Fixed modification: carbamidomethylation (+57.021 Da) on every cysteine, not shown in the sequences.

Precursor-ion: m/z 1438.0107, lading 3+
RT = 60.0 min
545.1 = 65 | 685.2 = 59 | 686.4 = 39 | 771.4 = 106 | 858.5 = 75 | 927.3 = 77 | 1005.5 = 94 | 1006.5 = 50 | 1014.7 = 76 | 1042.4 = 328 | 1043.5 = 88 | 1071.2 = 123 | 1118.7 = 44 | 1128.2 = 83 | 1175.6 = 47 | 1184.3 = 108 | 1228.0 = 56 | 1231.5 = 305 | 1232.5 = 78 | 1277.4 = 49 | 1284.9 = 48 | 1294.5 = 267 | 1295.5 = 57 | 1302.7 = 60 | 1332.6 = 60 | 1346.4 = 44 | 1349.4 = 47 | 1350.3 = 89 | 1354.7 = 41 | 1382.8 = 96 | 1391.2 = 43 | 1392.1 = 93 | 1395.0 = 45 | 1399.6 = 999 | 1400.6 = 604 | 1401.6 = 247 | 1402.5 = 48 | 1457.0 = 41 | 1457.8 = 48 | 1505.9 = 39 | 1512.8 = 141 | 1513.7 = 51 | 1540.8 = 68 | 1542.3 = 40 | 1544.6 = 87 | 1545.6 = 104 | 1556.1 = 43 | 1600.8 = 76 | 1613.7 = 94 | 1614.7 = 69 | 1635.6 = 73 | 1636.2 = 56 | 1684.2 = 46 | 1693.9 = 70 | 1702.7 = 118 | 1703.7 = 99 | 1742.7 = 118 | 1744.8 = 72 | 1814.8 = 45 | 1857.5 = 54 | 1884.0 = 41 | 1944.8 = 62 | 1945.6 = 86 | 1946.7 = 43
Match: YRLHDNQN(deam)GWSGDSAPVELILSDETLPAPEFSPEPESGR as its M+1 isotope
Probability: 85%
Other candidates: -
PTMs: deamidation on N8; Theoretical neutral mass: 4310.0040 Da; Explained intensity: 64%; Source protein: Alpha-1B-glycoprotein (A1BG, P04217); Residues: 281-319; Neutral mass: 4311.010 Da (M+1 peak); Order not shown by the fragments: Y1-D5, N6-Q7, G9-D13, S14-A15, P16-L19, P27-A28, P29-E30, F31-E34, P35-R39
Fragment matches:
mz,ion
1399.6,y13
1400.6,y13 13C
1042.4,b8
1231.5,y11
1512.8,y14
1071.2,b19^2
1742.7,y16
1702.7,b15
1184.3,b21^2
771.4,y7 or a6
1545.6,b13 13C
1703.7,b15 13C
1005.5,y9
1613.7,y15
1043.5,b8 13C
1544.6,b13
1945.6,y18 13C
1232.5,y11 13C
927.3,b7
1614.7,y15 13C
1540.8,b28^2
545.1,y5
1944.8,y18
685.2,b5
1228.0,b22^2
1006.5,y9 13C
1391.2,b25-H2O^2
1884.0,b34^2

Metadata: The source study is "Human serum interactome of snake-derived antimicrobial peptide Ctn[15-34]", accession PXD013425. The sample was sourced from Homo sapiens. The enzyme used for digestion was trypsin. Data were collected with CID fragmentation on LTQ Orbitrap Velos. Fragments were measured at unit resolution, so match them within 0.5 m/z.